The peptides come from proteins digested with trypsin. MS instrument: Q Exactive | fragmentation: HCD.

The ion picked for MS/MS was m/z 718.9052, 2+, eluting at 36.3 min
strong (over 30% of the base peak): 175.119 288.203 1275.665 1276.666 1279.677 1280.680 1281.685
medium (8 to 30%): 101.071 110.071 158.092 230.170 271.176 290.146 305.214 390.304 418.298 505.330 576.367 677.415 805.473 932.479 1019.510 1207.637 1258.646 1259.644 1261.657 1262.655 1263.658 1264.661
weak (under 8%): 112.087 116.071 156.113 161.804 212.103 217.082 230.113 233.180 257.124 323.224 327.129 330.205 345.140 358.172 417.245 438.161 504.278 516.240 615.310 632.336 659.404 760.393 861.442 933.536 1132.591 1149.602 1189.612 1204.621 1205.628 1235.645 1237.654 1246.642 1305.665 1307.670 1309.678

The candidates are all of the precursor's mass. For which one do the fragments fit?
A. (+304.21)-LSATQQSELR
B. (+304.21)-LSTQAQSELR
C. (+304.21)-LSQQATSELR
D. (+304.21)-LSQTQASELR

Option A, (+304.21)-LSATQQSELR. The matched b and y ions number 16 for A, 12 for B, 10 for C and 10 for D.

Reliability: firm, 99%
Peak identities: 175.119 -> y1, 288.203 -> y2, 1019.510 -> y9, 418.298 -> b1, 305.214 -> intact tag, 576.367 -> b3, 158.092 -> y1-NH3, 390.304 -> a1, 101.071 -> immonium Q, 505.330 -> b2, 677.415 -> b4, 805.473 -> b5, 271.176 -> y2-NH3, 932.479 -> y8, 112.087 -> immonium R-NH3, 861.442 -> y7, 632.336 -> y5, 659.404 -> b4-H2O, 327.129 -> int(QSE-H2O), 760.393 -> y6, 1149.602 -> b8, 504.278 -> y4, 358.172 -> int(TQQ), 417.245 -> y3, 615.310 -> y5-NH3, 345.140 -> int(QSE), 933.536 -> b6